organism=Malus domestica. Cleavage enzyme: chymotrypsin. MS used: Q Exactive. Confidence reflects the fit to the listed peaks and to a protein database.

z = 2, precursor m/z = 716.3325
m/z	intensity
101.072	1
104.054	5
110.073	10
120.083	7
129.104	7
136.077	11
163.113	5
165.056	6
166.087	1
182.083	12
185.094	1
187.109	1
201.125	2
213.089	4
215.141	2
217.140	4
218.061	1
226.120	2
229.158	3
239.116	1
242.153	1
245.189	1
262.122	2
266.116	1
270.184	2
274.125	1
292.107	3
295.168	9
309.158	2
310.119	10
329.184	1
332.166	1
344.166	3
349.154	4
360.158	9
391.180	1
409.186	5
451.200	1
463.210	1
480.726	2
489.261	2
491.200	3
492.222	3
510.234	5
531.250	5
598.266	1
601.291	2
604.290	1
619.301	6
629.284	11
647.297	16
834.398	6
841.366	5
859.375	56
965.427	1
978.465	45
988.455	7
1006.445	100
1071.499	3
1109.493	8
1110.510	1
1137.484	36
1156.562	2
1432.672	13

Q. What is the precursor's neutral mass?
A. The m/z less the proton mass (1.00728), all multiplied by 2, is 1430.650 Da.

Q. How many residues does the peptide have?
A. 12 residues long.

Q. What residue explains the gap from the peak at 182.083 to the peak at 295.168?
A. Observed 113.085, residue mass 113.084, matched to leucine or isoleucine (L/I).

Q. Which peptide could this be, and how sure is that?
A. GDHVTHPDFMLY 99%

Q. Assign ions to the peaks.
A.
182.083 y1+ +Y
295.168 y2+ +L
310.119 b3+ +GDH
409.186 b4+ +V
510.234 b5+ +T
647.297 b6+ +H
859.375 b8+ +PD
1006.445 b9+ +F
1137.484 b10+ +M
292.107 b3-H2O+
391.180 b4-H2O+
492.222 b5-H2O+
629.284 b6-H2O+
841.366 b8-H2O+
619.301 a6+
1109.493 a10+
185.094 int PD-CO
201.125 int VT
213.089 int PD
239.116 int TH
360.158 int PDF
451.200 int THPD
491.200 int PDFM
104.054 immonium M
110.073 immonium H
120.083 immonium F
136.077 immonium Y

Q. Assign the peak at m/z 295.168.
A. The signal at m/z 295.168 corresponds to y2+, namely the last 2 residues (LY), charge 1+.

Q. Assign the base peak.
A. The ion observed at m/z 1006.445 is b9+. It represents the first 9 residues (GDHVTHPDF), charge 1+.

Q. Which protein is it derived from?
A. Glutathione S-transferase class-mu 26 kDa isozyme (P08515, Schistosoma japonicum), residues 145 to 156.